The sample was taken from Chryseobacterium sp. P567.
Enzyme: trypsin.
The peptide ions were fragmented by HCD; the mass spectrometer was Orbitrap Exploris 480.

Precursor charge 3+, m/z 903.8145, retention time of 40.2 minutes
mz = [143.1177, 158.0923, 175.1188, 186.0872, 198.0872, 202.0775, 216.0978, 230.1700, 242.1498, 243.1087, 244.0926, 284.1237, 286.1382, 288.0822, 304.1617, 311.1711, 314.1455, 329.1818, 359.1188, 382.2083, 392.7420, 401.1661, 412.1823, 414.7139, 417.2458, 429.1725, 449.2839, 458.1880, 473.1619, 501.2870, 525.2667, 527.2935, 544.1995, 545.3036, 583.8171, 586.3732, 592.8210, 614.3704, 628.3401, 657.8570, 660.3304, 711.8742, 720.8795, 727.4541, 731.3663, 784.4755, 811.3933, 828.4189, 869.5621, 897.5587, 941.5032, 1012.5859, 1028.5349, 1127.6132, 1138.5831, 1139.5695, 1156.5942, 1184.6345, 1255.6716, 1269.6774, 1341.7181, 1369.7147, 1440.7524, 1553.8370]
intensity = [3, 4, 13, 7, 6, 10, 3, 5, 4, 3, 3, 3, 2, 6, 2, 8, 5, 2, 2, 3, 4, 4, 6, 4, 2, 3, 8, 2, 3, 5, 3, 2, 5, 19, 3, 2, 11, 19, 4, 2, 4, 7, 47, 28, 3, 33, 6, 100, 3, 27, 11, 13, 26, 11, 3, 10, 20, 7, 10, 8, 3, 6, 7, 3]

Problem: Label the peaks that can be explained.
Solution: 175.1188: y1 | 304.1617: y2 | 417.2458: y3 | 545.3036: y4 | 660.3304: y5 | 731.3663: y6 | 828.4189: y7 | 414.7139: y7^2 | 941.5032: y8 | 1028.5349: y9 | 1156.5942: y10 | 1269.6774: y11 | 501.2870: b3 | 614.3704: b4 | 727.4541: b5 | 784.4755: b6 | 897.5587: b7 | 1012.5859: b8 | 1127.6132: b9 | 1184.6345: b10 | 1255.6716: b11 | 1369.7147: b12 | 1440.7524: b13 | 1553.8370: b14 | 158.0923: y1-NH3 | 527.2935: y4-H2O | 811.3933: y7-NH3 | 1138.5831: y10-H2O | 1139.5695: y10-NH3 | 586.3732: a4 | 869.5621: a7 | 1341.7181: a12 | 186.0872: int. AN | 198.0872: int. QS-H2O | 216.0978: int. QS | 242.1498: int. LQ | 243.1087: int. GAN | 244.0926: int. DQ | 284.1237: int. PAD | 286.1382: int. GID | 288.0822: int. DDG | 311.1711: int. LQS-H2O | 314.1455: int. GANA | 329.1818: int. LQS | 359.1188: int. DDGA | 401.1661: int. GIDD | 412.1823: int. PADQ | 525.2667: int. PADQI | 230.1700: tag ion

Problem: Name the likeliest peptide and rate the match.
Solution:
#1 [TMT6plex]-PSSLLGIDDGANALQSIPADQIER, probability 99%

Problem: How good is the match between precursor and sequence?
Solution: m/z (calc) = 903.8134; error = +1.2 ppm.

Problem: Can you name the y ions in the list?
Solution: y1, y2, y3, y4, y5, y6, y7, y8, y9, y10 and y11.

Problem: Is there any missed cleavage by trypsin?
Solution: There are none.